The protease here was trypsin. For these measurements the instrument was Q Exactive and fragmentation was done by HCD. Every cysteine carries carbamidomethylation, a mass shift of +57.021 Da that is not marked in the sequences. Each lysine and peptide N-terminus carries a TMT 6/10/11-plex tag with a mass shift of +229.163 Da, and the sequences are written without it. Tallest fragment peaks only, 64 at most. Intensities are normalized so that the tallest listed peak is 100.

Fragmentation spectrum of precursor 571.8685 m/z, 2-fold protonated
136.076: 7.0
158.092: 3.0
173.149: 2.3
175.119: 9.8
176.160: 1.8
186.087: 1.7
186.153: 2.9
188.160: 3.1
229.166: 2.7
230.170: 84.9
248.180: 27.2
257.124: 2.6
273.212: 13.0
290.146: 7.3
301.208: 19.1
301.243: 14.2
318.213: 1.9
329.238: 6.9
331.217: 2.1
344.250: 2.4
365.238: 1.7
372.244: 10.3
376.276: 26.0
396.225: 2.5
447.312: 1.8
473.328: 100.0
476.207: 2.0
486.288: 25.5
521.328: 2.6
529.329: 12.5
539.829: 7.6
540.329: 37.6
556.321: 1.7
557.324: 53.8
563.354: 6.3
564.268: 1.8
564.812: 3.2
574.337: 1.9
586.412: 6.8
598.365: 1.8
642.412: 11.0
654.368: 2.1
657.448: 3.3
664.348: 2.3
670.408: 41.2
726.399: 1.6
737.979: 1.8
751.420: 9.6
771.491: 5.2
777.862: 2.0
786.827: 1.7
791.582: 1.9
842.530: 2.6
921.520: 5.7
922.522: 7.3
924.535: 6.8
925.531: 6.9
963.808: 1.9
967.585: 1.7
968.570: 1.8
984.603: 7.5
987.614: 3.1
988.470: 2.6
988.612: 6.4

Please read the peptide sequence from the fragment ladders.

The neutral mass calculated from the precursor m/z 571.8685 and charge 2+ is 1141.722 Da.

From a start of water plus a proton (19.018), the y ions read from the C-terminal end:
y1 376.276: +357.258 = K(+229.16)
y2 473.328: +97.052 = P
y3 586.412: +113.084 = L/I
y4 657.448: +71.036 = A
y5 771.491: +114.043 = N
y6 842.530: +71.039 = A
Subtract the last y ion from the whole peptide (MH+): 300.20 = A with the terminal +229.16

Reading from the N-terminal end, the b series starts at a proton (1.007):
b1 301.208: +300.201 = A with the terminal +229.16
b2 372.244: +71.036 = A
b3 486.288: +114.044 = N
b4 557.324: +71.036 = A
b5 670.408: +113.084 = L/I
Taking water and the last b ion from MH+ leaves 454.31 = a gap consistent with K(+229.16) + P

AANAIPK, calculated mass 1141.722 Da, is the peptide that was matched. These steps cannot tell L from I.

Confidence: very high, 99%
Peaks accounted for: 158.092 AN-CO internal, 186.087 AN internal, 230.170 tag ion, 257.124 ANA internal, 273.212 a1, 301.208 b1, 344.250 a2, 372.244 b2, 376.276 y1, 396.225 NAIP internal, 473.328 y2, 486.288 b3, 529.329 a4, 557.324 b4, 563.354 p-NH3++, 586.412 y3, 642.412 a5, 657.448 y4, 670.408 b5, 771.491 y5, 842.530 y6